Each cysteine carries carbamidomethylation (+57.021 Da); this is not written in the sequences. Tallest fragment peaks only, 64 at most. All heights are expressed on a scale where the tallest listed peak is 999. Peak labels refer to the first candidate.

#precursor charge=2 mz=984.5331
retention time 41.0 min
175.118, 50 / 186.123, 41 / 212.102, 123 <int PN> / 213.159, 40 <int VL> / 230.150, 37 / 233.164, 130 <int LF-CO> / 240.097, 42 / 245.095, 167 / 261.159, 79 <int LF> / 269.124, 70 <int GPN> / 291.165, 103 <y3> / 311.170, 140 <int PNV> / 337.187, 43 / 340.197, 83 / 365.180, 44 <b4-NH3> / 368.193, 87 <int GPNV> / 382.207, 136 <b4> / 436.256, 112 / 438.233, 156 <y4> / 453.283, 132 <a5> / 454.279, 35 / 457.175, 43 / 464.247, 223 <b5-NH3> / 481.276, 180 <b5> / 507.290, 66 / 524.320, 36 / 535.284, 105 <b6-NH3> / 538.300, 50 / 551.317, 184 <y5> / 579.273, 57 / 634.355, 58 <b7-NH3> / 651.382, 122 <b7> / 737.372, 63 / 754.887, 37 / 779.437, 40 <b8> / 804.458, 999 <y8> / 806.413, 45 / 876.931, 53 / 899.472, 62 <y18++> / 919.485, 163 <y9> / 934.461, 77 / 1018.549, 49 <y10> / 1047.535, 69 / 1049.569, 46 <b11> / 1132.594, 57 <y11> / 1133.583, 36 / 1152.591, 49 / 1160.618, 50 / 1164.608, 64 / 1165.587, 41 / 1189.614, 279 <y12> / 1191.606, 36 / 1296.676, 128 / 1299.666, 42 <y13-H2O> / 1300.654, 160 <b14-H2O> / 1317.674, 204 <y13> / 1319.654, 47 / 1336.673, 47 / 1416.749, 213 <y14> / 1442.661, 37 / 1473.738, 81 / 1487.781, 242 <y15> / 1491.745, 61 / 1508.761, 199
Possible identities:
1. LGPNVAVQGNVDPGVLFGSK, 99%
Monoisotopic mass: 1967.0476 Da; Share of listed intensity explained: 69%; Bonds covered: 13 of 19; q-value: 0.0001

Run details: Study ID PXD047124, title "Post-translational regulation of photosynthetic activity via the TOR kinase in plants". The specimen is from Nicotiana benthamiana. Recorded for this sample: material: leaf; treatment: biotin labelling; time: 2 h; extract: streptavidin enrichment of biotinylated proteins. The enzyme used for digestion was trypsin. Fragmentation: HCD; instrument: Q Exactive.